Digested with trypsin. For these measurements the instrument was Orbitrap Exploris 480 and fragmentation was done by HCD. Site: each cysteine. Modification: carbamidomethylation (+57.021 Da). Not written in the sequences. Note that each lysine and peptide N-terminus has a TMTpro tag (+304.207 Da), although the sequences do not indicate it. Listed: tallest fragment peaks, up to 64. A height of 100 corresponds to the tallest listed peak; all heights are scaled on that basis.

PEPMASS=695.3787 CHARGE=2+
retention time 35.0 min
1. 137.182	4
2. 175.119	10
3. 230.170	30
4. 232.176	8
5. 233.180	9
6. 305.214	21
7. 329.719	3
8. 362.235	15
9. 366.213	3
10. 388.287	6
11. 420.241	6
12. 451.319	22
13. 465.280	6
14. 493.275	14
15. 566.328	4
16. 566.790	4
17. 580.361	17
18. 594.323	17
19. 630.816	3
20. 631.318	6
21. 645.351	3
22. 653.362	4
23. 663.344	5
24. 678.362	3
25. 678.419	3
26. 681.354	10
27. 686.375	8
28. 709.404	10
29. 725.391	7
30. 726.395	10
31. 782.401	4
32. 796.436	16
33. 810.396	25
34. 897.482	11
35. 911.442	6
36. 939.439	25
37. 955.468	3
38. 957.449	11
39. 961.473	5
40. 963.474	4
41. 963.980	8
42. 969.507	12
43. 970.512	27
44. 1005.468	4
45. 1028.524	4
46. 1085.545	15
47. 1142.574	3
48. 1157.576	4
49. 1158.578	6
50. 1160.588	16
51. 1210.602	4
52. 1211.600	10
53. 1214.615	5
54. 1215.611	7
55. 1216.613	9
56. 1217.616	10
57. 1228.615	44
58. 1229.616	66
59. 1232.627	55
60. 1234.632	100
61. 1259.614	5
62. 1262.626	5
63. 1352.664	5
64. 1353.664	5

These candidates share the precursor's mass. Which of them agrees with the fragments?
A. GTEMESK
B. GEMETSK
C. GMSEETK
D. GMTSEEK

GMTSEEK, choice D. Matched b and y ions per candidate: 4 for A, 4 for B, 6 for C and 12 for D.

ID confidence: firm, 99%
Annotated peaks: 451.32 is y1 +K; 580.36 is y2 +E; 709.40 is y3 +E; 796.44 is y4 +S; 897.48 is y5 +T; 1028.52 is y6 +M; 362.24 is b1 +G; 493.28 is b2 +M; 594.32 is b3 +T; 681.35 is b4 +S; 810.40 is b5 +E; 939.44 is b6 +E; 663.34 is b4-H2O; 465.28 is a2; 566.33 is a3; 653.36 is a4; 782.40 is a5; 911.44 is a6; 686.38 is parent-H2O 2+; 305.21 is intact tag